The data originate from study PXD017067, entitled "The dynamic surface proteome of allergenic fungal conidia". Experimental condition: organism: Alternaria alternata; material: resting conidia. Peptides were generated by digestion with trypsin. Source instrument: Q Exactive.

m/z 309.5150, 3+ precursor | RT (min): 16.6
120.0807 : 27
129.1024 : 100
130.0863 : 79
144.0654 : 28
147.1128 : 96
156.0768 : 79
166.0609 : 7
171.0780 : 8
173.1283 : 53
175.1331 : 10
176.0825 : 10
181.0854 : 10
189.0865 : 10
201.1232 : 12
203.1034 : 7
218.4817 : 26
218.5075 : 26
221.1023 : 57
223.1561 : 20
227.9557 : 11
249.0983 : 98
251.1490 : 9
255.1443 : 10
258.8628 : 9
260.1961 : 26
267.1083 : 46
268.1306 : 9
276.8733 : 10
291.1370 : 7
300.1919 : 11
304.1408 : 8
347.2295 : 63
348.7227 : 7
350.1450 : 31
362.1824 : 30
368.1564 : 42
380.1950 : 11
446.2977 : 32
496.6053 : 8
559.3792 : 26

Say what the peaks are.
| m/z | ion |
|---|---|
| 147.1128 | y1 |
| 260.1961 | y2 |
| 347.2295 | y3 |
| 446.2977 | y4 |
| 559.3792 | y5 |
| 348.7227 | y6²⁺ |
| 368.1564 | b3 |
| 129.1024 | y1-H2O |
| 130.0863 | y1-NH3 |
| 350.1450 | b3-H2O |
| 203.1034 | a2 |
| 300.1919 | IVS internal |
| 362.1824 | EHI-H2O internal |
| 380.1950 | EHI internal |

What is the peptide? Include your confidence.
TEHIVSLK
Confidence: 99%

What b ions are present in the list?
b3.

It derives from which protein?
60S ribosomal protein L21-A (AA0117_g11844, A0A177E366, Alternaria alternata), residues 137 to 144.

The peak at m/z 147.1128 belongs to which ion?
Ion y1 is the peak at m/z 147.1128: the last residue (K), charge 1+.